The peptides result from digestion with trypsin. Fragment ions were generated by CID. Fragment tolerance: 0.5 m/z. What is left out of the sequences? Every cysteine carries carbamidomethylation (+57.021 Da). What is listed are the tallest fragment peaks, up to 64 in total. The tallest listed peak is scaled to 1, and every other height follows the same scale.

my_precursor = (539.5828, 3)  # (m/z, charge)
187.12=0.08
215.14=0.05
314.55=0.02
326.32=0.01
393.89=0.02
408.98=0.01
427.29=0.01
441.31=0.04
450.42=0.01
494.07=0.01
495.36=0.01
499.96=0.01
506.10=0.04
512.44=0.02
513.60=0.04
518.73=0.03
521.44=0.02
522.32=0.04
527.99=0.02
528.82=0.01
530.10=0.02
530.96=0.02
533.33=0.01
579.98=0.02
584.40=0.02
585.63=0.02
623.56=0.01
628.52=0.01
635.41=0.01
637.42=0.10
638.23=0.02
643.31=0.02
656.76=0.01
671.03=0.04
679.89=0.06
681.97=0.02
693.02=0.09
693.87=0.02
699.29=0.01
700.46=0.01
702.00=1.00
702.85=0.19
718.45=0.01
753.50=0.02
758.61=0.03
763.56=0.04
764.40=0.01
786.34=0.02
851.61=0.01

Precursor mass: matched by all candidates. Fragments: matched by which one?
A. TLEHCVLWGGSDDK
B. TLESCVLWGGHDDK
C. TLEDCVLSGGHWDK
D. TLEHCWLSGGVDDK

Option C.

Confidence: 99%
Annotation: {"y7": 786.34, "y10²⁺": 579.98, "y11²⁺": 637.42, "y12²⁺": 702.00, "y13²⁺": 758.61, "y13³⁺": 506.10, "b2": 215.14, "y12-H2O²⁺": 693.02, "a2": 187.12}